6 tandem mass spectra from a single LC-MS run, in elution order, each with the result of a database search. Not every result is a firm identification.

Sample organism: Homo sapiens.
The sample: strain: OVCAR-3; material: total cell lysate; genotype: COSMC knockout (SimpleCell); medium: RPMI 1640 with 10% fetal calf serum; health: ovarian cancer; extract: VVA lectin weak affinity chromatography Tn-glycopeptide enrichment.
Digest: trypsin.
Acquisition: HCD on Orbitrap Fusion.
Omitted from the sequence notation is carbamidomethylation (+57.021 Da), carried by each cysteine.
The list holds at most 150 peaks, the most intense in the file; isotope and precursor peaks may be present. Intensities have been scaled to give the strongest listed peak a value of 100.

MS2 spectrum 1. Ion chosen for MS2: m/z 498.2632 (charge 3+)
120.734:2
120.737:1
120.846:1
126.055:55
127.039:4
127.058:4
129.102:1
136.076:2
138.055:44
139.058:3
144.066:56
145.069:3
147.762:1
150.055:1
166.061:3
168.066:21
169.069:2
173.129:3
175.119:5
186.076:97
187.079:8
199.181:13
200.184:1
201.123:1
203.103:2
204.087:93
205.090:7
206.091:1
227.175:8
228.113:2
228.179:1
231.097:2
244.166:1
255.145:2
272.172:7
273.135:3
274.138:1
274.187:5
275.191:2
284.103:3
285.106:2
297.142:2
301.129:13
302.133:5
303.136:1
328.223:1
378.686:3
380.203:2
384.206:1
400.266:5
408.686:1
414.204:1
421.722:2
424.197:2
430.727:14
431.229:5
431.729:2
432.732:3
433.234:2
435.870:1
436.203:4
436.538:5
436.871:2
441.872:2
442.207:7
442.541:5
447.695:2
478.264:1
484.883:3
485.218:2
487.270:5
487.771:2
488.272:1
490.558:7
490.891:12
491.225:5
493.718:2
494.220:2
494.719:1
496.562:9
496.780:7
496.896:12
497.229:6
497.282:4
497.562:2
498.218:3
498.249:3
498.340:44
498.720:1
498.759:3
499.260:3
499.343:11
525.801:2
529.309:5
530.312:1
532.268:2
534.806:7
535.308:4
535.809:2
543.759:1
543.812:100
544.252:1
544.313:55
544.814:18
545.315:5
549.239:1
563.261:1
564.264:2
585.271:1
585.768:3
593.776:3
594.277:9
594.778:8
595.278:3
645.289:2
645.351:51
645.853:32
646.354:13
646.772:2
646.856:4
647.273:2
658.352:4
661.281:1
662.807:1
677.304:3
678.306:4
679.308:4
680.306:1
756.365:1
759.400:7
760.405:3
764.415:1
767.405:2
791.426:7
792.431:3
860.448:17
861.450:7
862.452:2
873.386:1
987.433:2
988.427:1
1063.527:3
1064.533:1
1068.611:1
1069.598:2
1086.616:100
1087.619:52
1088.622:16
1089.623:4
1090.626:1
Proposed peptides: {"LLTTEEKPR with O-linked sugar of composition HexNAc2 (+406.159 Da); the site is not settled": "90%"}
Peak assignments: y1+ 175.119 | y2+ 272.172 | y3+ 400.266 | y4+ 529.309 | y5+ 658.352 | y6+ 759.400 | y6++ 380.203 | y7+ 860.448 | y7++ 430.727 | y8++ 487.270 | b2+ 227.175 | b3+ 328.223 | y2-NH3+ 255.145 | y7-H2O++ 421.722 | y8-H2O++ 478.264 | a2+ 199.181 | HexNAc fragment 138.055 | HexNAc fragment 144.066 | HexNAc-2H2O 168.066 | HexNAc-H2O 186.076 | HexNAc 204.087 | Y0++ 543.812 | Y1++ 645.351 | Y0+ 1086.616 | internal-TT 203.103 | internal-TE 231.097 | HexNAc fragment M+1 139.058 | HexNAc fragment M+1 145.069 | HexNAc-2H2O M+1 169.069 | HexNAc-H2O M+1 187.079 | a2+ M+1 200.184 | HexNAc M+1 205.090 | HexNAc M+2 206.091 | b2+ M+1 228.179 | y7++ M+1 431.229 | y7++ M+2 431.729 | y8++ M+1 487.771 | y8++ M+2 488.272 | y4+ M+1 530.312 | Y0++ M+1 544.313 | Y0++ M+2 544.814 | Y0++ M+3 545.315 | Y1++ M+1 645.853 | Y1++ M+2 646.354 | Y1++ M+3 646.856 | y6+ M+1 760.405 | y7+ M+1 861.450 | y7+ M+2 862.452 | Y0+ M+1 1087.619 | Y0+ M+2 1088.622 | Y0+ M+3 1089.623

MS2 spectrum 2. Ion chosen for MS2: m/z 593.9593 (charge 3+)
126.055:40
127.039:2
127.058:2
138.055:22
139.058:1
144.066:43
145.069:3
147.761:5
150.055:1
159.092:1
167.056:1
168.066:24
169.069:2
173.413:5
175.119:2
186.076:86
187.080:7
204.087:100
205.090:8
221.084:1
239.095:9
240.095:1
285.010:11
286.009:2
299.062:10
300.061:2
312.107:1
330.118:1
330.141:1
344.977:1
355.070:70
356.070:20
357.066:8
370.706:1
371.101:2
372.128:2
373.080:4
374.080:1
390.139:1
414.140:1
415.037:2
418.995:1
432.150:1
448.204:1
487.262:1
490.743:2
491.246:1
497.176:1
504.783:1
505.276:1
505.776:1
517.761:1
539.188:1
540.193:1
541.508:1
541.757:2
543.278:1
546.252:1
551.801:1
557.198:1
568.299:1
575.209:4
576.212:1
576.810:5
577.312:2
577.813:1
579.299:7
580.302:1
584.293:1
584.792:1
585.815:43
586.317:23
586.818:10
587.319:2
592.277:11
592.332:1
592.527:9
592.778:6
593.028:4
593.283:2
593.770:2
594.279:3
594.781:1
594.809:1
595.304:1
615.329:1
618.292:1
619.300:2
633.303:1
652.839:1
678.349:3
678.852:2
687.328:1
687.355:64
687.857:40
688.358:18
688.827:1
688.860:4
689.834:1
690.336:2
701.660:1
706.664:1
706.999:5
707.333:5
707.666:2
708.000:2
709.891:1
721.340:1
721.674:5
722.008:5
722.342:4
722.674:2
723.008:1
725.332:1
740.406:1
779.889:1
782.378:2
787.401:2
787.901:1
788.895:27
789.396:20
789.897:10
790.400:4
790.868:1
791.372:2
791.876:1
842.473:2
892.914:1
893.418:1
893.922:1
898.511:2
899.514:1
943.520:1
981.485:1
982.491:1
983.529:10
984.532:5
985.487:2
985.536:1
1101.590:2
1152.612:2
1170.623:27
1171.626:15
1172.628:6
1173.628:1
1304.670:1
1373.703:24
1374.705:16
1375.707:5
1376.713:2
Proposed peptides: not identified

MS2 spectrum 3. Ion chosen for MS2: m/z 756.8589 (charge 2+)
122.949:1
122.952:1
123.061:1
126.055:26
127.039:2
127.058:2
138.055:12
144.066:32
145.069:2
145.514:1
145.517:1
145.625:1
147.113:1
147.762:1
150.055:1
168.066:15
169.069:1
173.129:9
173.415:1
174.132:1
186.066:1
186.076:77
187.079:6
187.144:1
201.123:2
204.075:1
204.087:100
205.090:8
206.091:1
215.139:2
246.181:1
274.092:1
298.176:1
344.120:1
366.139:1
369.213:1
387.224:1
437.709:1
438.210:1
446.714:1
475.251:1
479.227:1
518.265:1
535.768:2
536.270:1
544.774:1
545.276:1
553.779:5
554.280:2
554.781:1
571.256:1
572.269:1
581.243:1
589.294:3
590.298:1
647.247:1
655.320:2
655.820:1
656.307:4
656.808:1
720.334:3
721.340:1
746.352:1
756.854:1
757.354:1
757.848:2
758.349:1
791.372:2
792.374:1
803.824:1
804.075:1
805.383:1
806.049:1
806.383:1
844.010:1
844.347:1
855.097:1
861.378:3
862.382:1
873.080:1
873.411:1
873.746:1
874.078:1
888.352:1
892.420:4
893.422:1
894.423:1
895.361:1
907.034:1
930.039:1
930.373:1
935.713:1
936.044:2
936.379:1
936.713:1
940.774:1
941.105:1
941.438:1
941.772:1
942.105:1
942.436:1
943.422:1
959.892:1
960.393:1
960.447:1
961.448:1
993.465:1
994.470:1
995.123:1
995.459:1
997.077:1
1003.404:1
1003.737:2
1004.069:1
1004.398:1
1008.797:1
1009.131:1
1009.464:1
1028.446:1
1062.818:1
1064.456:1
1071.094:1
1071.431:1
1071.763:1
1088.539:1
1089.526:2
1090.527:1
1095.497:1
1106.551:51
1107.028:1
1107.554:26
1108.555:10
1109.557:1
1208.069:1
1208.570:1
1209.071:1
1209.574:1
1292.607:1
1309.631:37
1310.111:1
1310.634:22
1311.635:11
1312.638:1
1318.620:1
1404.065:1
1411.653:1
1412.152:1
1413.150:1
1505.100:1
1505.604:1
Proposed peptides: {"ITTAMNNDVK plus O-linked sugar of composition HexNAc2 (+406.159 Da), site not determined": "90%"}
Peak assignments: y2+ 246.181 | y4+ 475.251 | y5+ 589.294 | y6+ 720.334 | y7+ 791.372 | y8+ 892.420 | y9+ 993.465 | b2+ 215.139 | b8+ 861.378 | y8-H2O++ 437.709 | a2+ 187.144 | HexNAc fragment 138.055 | HexNAc fragment 144.066 | HexNAc-2H2O 168.066 | HexNAc-H2O 186.076 | HexNAc 204.087 | Y0++ 553.779 | Y1++ 655.320 | Y0+ 1106.551 | Y1+ 1309.631 | precursor++ 756.854 | internal-NND 344.120 | HexNAc fragment M+1 145.069 | HexNAc-2H2O M+1 169.069 | HexNAc-H2O M+1 187.079 | HexNAc M+1 205.090 | y8-H2O++ M+1 438.210 | Y0++ M+1 554.280 | Y0++ M+2 554.781 | y5+ M+1 590.298 | Y1++ M+1 655.820 | y6+ M+1 721.340 | precursor++ M+1 757.354 | y7+ M+1 792.374 | b8+ M+1 862.382 | y8+ M+1 893.422 | y8+ M+2 894.423 | y9+ M+1 994.470 | Y0+ M+1 1107.554 | Y0+ M+2 1108.555 | Y0+ M+3 1109.557 | Y1+ M+1 1310.634 | Y1+ M+2 1311.635 | Y1+ M+3 1312.638

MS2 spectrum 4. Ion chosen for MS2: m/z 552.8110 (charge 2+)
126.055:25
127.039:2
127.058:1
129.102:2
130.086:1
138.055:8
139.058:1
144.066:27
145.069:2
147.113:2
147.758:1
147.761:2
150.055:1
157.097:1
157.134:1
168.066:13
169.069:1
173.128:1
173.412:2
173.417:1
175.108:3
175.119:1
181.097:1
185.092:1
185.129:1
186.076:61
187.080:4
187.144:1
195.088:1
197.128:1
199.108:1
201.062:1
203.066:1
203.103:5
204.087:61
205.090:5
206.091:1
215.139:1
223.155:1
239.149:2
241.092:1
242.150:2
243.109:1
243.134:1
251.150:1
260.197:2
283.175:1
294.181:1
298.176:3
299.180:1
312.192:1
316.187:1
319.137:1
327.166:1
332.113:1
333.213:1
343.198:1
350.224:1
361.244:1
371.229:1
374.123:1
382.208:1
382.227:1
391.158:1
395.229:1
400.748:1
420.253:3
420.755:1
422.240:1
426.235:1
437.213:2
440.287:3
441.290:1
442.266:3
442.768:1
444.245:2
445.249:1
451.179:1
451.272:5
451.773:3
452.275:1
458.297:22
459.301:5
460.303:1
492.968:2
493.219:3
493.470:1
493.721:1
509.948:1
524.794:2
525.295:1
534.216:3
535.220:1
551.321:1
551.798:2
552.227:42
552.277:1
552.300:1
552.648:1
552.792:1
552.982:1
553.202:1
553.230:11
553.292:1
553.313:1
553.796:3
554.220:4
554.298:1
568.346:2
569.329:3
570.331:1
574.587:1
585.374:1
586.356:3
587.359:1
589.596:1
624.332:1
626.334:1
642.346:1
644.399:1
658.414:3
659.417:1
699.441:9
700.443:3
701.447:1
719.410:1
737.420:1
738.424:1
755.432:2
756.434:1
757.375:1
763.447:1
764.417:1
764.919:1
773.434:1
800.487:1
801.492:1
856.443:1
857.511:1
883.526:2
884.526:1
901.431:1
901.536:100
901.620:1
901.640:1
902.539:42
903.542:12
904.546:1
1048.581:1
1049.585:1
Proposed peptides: {"TTLQPTLK with O-linked sugar of composition HexNAc1 (+203.079 Da) (unlocalised)": "90%"}
Peak assignments: y1+ 147.113 | y2+ 260.197 | y3+ 361.244 | y4+ 458.297 | y5+ 586.356 | y6+ 699.441 | b2+ 203.103 | b4+ 444.245 | b7+ 755.432 | y1-H2O+ 129.102 | y1-NH3+ 130.086 | y4-H2O+ 440.287 | y5-H2O+ 568.346 | y5-NH3+ 569.329 | b2-H2O+ 185.092 | b3-H2O+ 298.176 | b7-H2O+ 737.420 | a2+ 175.108 | HexNAc fragment 138.055 | HexNAc fragment 144.066 | HexNAc-2H2O 168.066 | HexNAc-H2O 186.076 | HexNAc 204.087 | Y0++ 451.272 | Y0+ 901.536 | internal-PT-H2O 181.097 | internal-TL-CO 187.144 | internal-TL-H2O 197.128 | internal-PT 199.108 | internal-TL 215.139 | internal-LQ 242.150 | internal-PTL-H2O 294.181 | internal-PTL 312.192 | internal-QPT 327.166 | internal-TLQ 343.198 | HexNAc fragment M+1 139.058 | HexNAc fragment M+1 145.069 | HexNAc-2H2O M+1 169.069 | HexNAc-H2O M+1 187.080 | HexNAc M+1 205.090 | HexNAc M+2 206.091 | b3-H2O+ M+1 299.180 | y4-H2O+ M+1 441.290 | b4+ M+1 445.249 | Y0++ M+1 451.773 | Y0++ M+2 452.275 | y4+ M+1 459.301 | y4+ M+2 460.303 | y5-NH3+ M+1 570.331 | y5+ M+1 587.359 | y6+ M+1 700.443 | y6+ M+2 701.447 | b7-H2O+ M+1 738.424 | b7+ M+1 756.434 | Y0+ M+1 902.539 | Y0+ M+2 903.542 | Y0+ M+3 904.546

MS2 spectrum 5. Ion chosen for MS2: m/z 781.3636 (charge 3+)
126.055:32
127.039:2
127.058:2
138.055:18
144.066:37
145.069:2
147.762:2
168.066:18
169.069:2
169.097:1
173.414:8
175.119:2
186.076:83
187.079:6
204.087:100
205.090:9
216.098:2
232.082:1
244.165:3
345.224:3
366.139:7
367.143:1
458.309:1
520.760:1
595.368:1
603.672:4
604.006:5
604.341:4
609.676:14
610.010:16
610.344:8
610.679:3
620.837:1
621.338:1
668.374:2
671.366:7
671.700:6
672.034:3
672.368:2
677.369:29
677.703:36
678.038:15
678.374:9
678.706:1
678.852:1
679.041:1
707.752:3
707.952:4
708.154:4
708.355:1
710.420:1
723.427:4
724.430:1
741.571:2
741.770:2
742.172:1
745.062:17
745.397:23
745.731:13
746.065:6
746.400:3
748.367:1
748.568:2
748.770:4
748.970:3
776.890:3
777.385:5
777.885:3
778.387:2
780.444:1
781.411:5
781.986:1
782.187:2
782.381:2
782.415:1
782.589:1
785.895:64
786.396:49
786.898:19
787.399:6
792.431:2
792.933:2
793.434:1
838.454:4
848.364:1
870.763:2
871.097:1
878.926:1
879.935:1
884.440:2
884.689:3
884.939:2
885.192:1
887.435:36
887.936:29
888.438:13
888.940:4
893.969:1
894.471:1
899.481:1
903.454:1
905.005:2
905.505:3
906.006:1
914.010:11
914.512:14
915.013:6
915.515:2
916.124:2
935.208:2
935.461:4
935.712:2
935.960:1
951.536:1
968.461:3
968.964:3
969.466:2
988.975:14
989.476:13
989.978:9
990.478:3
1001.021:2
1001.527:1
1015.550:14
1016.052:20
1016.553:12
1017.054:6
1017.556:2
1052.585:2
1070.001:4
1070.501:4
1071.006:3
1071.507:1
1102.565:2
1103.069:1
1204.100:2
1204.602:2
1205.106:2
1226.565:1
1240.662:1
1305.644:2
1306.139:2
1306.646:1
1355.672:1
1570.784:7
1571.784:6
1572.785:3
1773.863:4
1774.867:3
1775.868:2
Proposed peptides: {"NTDSTTLDQHLGIR plus O-linked sugar of composition HexNAc3Hex1 (+771.291 Da), site not determined": "90%"}
Peak assignments: y1+ 175.119 | y3+ 345.224 | y4+ 458.309 | y5+ 595.368 | y6+ 723.427 | y7+ 838.454 | y8+ 951.536 | y9+ 1052.585 | y11+ 1240.662 | y11++ 620.837 | b2+ 216.098 | b8+ 848.364 | b11+ 1226.565 | HexNAc fragment 138.055 | HexNAc fragment 144.066 | HexNAc-2H2O 168.066 | HexNAc-H2O 186.076 | HexNAc 204.087 | HexHexNAc 366.139 | Y0++ 785.895 | Y1++ 887.435 | Y0+ 1570.784 | Y1+ 1773.863 | HexNAc fragment M+1 145.069 | HexNAc-2H2O M+1 169.069 | HexNAc-H2O M+1 187.079 | HexNAc M+1 205.090 | HexHexNAc M+1 367.143 | y11++ M+1 621.338 | y6+ M+1 724.430 | Y0++ M+1 786.396 | Y0++ M+2 786.898 | Y0++ M+3 787.399 | Y1++ M+1 887.936 | Y1++ M+2 888.438 | Y1++ M+3 888.940 | Y0+ M+1 1571.784 | Y0+ M+2 1572.785 | Y1+ M+1 1774.867 | Y1+ M+2 1775.868

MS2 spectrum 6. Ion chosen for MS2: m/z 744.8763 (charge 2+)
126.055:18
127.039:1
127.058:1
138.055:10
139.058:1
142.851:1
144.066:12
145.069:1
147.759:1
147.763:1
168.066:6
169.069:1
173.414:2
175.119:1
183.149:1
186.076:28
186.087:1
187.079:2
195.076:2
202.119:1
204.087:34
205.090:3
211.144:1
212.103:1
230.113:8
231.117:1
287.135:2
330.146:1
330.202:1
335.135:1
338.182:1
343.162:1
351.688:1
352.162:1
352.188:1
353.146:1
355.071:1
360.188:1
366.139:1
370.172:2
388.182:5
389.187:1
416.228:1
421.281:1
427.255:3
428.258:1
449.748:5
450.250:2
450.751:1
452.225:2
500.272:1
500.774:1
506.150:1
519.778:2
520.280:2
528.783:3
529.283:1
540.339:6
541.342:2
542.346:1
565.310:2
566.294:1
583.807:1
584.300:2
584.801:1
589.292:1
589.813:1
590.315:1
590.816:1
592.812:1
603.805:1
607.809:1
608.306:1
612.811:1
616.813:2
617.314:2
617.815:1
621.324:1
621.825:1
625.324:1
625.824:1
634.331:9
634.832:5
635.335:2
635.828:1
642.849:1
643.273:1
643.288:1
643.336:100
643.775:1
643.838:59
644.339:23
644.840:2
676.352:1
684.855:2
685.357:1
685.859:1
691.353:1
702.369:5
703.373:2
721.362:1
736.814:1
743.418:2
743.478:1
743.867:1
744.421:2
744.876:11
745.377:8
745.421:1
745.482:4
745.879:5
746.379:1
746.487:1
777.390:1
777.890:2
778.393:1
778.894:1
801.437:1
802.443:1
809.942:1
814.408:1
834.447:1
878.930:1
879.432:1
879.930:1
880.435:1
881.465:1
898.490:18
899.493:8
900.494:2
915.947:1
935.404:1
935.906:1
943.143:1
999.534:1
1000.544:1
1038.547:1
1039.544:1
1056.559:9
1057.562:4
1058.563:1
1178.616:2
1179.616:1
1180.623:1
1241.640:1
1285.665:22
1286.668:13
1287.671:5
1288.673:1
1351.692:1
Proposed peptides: {"TQGTPVHLNYR with O-linked sugar of composition HexNAc1 (+203.079 Da) (unlocalised)": "90%"}
Peak assignments: y3+ 452.225 | y4+ 565.310 | y5+ 702.369 | y6+ 801.437 | y7+ 898.490 | y7++ 449.748 | y9+ 1056.559 | y9++ 528.783 | b2+ 230.113 | b3+ 287.135 | b4+ 388.182 | b6+ 584.300 | y9-H2O++ 519.778 | b4-H2O+ 370.172 | a4+ 360.188 | HexNAc fragment 138.055 | HexNAc fragment 144.066 | HexNAc-2H2O 168.066 | HexNAc-H2O 186.076 | HexNAc 204.087 | Y0++ 643.336 | Y0+ 1285.665 | precursor++ 744.876 | internal-QG 186.087 | HexNAc fragment M+1 139.058 | HexNAc fragment M+1 145.069 | HexNAc-2H2O M+1 169.069 | HexNAc-H2O M+1 187.079 | HexNAc M+1 205.090 | b2+ M+1 231.117 | b4+ M+1 389.187 | y7++ M+1 450.250 | y7++ M+2 450.751 | y9-H2O++ M+1 520.280 | y9++ M+1 529.283 | Y0++ M+1 643.838 | Y0++ M+2 644.339 | Y0++ M+3 644.840 | y5+ M+1 703.373 | precursor++ M+1 745.377 | precursor++ M+2 745.879 | precursor++ M+3 746.379 | y6+ M+1 802.443 | y7+ M+1 899.493 | y7+ M+2 900.494 | y9+ M+1 1057.562 | y9+ M+2 1058.563 | Y0+ M+1 1286.668 | Y0+ M+2 1287.671 | Y0+ M+3 1288.673